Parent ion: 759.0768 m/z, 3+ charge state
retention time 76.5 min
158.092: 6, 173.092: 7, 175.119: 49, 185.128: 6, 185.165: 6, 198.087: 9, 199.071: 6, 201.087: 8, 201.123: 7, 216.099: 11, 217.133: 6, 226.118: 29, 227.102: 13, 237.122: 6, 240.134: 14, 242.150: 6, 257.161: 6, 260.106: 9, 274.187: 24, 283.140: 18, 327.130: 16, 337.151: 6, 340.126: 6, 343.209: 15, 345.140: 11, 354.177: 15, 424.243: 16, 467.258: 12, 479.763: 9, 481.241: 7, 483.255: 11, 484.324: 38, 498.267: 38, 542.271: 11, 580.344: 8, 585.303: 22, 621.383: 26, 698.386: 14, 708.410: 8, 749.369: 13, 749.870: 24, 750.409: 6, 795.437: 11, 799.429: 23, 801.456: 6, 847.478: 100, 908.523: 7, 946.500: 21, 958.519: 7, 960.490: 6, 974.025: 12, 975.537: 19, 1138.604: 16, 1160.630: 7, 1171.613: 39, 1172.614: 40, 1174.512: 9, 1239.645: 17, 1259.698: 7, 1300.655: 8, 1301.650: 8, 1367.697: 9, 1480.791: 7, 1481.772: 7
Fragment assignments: 175.119 is y1+; 484.324 is y4+; 621.383 is y5+; 847.478 is y7+; 424.243 is y7++; 975.537 is y8+; 1138.604 is y9+; 1239.645 is y10+; 1367.697 is y11+; 1480.791 is y12+; 974.025 is y17++; 201.087 is b2+; 483.255 is b5+; 795.437 is b8+; 908.523 is b9+; 158.092 is y1-NH3+; 958.519 is y8-NH3+; 479.763 is y8-NH3++; 173.092 is a2+; 283.140 is internal PGQ; 354.177 is internal PGQA; 467.258 is internal PGQAL; 580.344 is internal PGQALL
Call: AEKPGQALLQTYQPEHPVIR
ID confidence: very high
Formula: C102H163N29O30 | Theoretical neutral mass: 2274.2121 Da | Error: -1.5 ppm | Explained intensity: 44% | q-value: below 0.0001 | Protein: Replication restart protein PriA (priA, Q5LNS6) | Organism: Ruegeria pomeroyi | Precursor neutral mass: 2274.209 Da | Order not shown by the fragments: A1-E2, P4-G5, Q6-L8, P14-E15, P17-I19
Apparently also in the isolation window: QSEPQFTLSPPER, 2+, precursor 758.38. Ions: 216.099 is b2+; 345.140 is b3+; 498.267 is y4+; 585.303 is y5+; 698.386 is y6+; 799.429 is y7+; 946.500 is y8+; 1171.613 is y10+; 1300.655 is y11+

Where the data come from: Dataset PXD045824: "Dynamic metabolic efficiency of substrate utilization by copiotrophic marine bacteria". The study covers Alteromonas macleodii and Ruegeria pomeroyi DSS-3. Sample details: strain: DSS-3; material: cells; medium: glucose + acetate. The digesting enzyme was trypsin. Spectra were acquired on Orbitrap Fusion.